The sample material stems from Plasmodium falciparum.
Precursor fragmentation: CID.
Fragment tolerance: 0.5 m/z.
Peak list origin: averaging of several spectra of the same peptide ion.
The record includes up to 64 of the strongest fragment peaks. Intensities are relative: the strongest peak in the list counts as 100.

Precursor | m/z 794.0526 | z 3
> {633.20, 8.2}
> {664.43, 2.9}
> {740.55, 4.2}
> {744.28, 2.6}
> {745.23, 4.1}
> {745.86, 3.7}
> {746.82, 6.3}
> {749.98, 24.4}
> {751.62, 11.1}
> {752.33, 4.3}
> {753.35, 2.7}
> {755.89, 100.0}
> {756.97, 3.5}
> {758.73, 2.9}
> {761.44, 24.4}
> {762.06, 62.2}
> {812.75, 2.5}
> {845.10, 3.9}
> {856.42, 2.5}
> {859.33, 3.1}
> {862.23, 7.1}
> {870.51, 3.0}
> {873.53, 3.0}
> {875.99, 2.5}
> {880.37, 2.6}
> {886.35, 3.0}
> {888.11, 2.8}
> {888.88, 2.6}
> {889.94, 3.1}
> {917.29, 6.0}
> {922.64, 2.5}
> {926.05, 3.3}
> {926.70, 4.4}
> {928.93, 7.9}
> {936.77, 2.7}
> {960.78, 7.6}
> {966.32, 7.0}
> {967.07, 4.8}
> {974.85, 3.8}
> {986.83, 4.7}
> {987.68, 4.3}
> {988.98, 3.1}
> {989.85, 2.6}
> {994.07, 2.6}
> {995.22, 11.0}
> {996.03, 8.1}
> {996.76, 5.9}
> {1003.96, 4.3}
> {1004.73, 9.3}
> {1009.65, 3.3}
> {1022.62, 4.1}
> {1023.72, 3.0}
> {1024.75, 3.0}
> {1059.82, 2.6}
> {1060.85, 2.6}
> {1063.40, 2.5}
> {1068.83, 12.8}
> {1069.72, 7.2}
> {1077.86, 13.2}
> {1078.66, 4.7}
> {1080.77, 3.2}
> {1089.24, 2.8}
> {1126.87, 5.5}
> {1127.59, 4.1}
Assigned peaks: 664.43 is y(6), 1022.62 is y(9) +SRD, 633.20 is y(11)^2 +EI, 751.62 is y(19)^3, 1077.86 is y(19)-98^2, 1068.83 is b(19)-98^2, 1023.72 is y(9) isotope
Rank 1: KFSS(+79.97)QTEIDEISRDFLSIGK
Reliability: 0.65
Other possibilities: KFS(+79.97)SQTEIDEISRDFLSIGK [0.30]; KFSSQT(+79.97)EIDEISRDFLSIGK [0.05]
The peaks do not settle the modification site.